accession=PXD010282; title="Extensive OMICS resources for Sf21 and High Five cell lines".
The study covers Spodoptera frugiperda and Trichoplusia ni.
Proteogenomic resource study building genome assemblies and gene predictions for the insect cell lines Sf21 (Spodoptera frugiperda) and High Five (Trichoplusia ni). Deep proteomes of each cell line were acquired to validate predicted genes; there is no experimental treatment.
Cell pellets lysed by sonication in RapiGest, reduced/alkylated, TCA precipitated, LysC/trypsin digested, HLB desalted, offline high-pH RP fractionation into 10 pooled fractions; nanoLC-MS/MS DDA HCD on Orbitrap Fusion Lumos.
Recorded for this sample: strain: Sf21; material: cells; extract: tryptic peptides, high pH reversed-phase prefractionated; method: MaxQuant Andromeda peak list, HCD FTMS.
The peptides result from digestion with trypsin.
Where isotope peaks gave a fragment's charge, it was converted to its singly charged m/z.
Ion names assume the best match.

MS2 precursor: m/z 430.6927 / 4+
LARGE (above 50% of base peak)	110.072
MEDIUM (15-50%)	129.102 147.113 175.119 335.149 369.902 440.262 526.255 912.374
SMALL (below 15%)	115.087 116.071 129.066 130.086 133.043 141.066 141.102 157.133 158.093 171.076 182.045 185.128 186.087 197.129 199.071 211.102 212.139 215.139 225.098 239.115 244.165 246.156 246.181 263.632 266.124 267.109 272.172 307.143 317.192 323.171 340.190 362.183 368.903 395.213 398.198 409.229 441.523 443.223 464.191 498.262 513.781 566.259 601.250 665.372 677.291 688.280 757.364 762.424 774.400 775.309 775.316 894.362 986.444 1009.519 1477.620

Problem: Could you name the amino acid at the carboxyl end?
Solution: Arginine, R.

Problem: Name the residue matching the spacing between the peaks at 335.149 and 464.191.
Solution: The gap amounts to 129.042; the matching residue is glutamate (E) at residue mass 129.043.

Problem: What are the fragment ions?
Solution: 110.07 is imm H; 133.04 is imm C(cam); 158.09 is y1-NH3; 175.12 is y1; 215.14 is a2; 225.10 is int HS; 239.12 is int HE-CO; 267.11 is int HE; 335.15 is y2; 362.18 is b3-H2O; 464.19 is y3; 601.25 is y4; 677.29 is b6-H2O; 688.28 is y5; 775.32 is y6; 894.36 is y7-H2O; 912.37 is y7; 1477.62 is y12

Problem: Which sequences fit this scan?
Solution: ELHEEGLHSSHEC[Carbamidomethyl]R
Chance of being right: 99%
Next best: none

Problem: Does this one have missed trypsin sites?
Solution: No missed cleavages.

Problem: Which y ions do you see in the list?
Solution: y1, y2, y3, y4, y5, y6, y7 and y12.